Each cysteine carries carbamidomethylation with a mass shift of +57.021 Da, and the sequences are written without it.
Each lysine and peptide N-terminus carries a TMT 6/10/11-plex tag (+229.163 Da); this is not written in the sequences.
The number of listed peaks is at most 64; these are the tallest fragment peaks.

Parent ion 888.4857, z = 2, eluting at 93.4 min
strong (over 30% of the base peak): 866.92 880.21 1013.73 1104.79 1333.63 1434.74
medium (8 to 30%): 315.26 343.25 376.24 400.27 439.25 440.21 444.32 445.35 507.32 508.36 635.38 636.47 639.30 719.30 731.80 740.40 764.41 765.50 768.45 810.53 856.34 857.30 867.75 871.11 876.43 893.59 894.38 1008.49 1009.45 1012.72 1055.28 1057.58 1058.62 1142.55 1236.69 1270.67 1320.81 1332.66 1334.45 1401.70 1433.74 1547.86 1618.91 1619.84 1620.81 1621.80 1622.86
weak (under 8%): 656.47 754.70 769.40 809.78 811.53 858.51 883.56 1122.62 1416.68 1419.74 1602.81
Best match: ITPNIDEEGAMK
Est. probability: 99%
Competing matches: none in contention
Calculated mass: 1774.9541 Da
Mass error: +1.6 ppm
Explained intensity: 24%
Source protein: Dedicator of cytokinesis protein 11 (DOCK11, Q5JSL3)
Protein's organism: Homo sapiens
Neutral mass: 1774.957 Da
What each peak is: a1 315.26 | b1 343.25 | y1 376.24 | b2 444.32 | y2 507.32 | y4 635.38 | y4 isotope 636.47 | a5 740.40 | y5 764.41 | b5 768.45 | y6-NH3 876.43 | b6 883.56 | y6 893.59 | y7 1008.49 | y10 1332.66 | y11-NH3 1416.68 | y11 1433.74

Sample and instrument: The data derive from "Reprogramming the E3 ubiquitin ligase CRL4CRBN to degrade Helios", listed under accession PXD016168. The sample derives from Homo sapiens. Cleaved with trypsin. Setup: Orbitrap Fusion Lumos, CID. Fragments were measured at unit resolution, so match them within 0.5 m/z.